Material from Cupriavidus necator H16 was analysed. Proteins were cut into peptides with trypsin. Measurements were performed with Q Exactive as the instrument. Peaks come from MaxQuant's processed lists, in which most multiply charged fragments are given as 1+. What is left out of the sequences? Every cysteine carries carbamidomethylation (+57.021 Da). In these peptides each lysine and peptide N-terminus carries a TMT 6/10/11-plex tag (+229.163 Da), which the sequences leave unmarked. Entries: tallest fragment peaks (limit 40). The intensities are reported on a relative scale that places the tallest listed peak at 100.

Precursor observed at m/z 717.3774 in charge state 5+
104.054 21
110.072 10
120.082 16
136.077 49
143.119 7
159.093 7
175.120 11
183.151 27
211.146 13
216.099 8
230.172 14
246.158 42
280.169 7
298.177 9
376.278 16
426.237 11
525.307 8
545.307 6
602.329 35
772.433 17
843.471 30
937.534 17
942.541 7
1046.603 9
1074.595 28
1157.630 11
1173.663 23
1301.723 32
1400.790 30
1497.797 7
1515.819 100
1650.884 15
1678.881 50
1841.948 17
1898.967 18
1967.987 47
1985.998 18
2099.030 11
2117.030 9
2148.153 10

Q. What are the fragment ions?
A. y1 +R (175.120), y2 +A (246.158), y5 +LAD (545.307), y6 +G (602.329), y8 +AV (772.433), y9 +A (843.471), y10 +V (942.541), y12 +SQ (1157.630), b7 (937.534), b8 +H (1074.595), b9 +V (1173.663), b10 +Q (1301.723), b11 +V (1400.790), b12 +D (1515.819), b13 +Y (1678.881), b14 +Y (1841.948), b15 +G (1898.967), b16 +S (1985.998), b17 +M (2117.030), b12-H2O (1497.797), b16-H2O (1967.987), b17-H2O (2099.030), a8 (1046.603), a13 (1650.884), PI-CO internal (183.151), PI internal (211.146), SQ internal (216.099), PIS-H2O internal (280.169), PIS internal (298.177), PISQ internal (426.237), PISQV internal (525.307), imm(M) (104.054), imm(H) (110.072), imm(Y) (136.077), cleaved tag (230.172)

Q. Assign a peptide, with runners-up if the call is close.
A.
1. AHTGLLDHVQVDYYGSMVPISQVAAVGLADAR [confident, 99%]

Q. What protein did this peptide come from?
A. Ribosome-recycling factor (frr, Q0KA19), residues 33 to 64.

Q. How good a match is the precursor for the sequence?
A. The m/z calculates to 717.3773, so the error is +0.1 ppm.

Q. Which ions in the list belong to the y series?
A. y1, y2, y5, y6, y8, y9, y10 and y12.

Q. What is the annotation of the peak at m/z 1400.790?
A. The identity of the m/z 1400.790 peak is b11: the first 11 residues (AHTGLLDHVQV), charge 1+.